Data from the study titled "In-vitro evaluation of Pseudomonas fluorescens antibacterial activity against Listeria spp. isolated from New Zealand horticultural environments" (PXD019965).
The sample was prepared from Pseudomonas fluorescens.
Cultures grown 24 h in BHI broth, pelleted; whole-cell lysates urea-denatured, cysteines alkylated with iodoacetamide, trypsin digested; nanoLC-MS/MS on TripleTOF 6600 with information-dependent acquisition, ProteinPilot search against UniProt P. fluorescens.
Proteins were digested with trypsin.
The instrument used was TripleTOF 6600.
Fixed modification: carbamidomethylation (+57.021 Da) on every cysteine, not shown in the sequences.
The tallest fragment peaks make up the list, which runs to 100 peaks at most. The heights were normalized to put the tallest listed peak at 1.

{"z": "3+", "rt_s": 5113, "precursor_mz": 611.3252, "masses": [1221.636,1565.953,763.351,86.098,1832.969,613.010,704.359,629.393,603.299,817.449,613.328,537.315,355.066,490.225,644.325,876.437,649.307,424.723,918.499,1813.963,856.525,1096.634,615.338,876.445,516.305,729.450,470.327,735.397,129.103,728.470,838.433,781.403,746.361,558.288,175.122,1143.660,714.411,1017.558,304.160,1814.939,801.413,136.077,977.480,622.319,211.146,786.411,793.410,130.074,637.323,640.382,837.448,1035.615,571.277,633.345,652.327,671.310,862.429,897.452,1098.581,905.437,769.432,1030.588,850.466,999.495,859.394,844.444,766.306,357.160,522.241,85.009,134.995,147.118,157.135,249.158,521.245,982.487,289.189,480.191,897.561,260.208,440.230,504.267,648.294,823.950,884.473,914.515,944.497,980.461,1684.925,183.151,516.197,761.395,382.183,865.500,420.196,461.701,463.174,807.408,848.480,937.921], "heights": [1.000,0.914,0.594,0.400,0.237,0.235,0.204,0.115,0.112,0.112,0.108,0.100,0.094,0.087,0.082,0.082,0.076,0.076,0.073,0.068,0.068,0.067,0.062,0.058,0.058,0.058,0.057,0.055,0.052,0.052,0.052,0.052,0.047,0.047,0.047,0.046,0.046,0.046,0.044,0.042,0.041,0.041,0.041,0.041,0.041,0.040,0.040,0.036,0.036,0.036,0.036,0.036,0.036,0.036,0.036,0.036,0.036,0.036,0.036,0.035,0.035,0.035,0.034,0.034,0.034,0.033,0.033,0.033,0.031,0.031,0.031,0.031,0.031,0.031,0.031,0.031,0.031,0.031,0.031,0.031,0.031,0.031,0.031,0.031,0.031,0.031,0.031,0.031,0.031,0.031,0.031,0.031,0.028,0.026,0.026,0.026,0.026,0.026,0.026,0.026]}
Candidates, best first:
* QGLDWSKVTITLADER (firm)
Mass error: +3.4 ppm | Matched intensity: 16% | Bond coverage: 9 of 15 | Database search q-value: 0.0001 | Neutral mass: 1830.954 Da
Ions assigned: 175.122: y1, 304.160: y2, 490.225: y4, 603.299: y5, 704.359: y6, 817.449: y7, 918.499: y8, 1017.558: y9, 823.950: y14^2, 615.338: b11^2, 897.452: b8-17, 86.098: Imm-L/I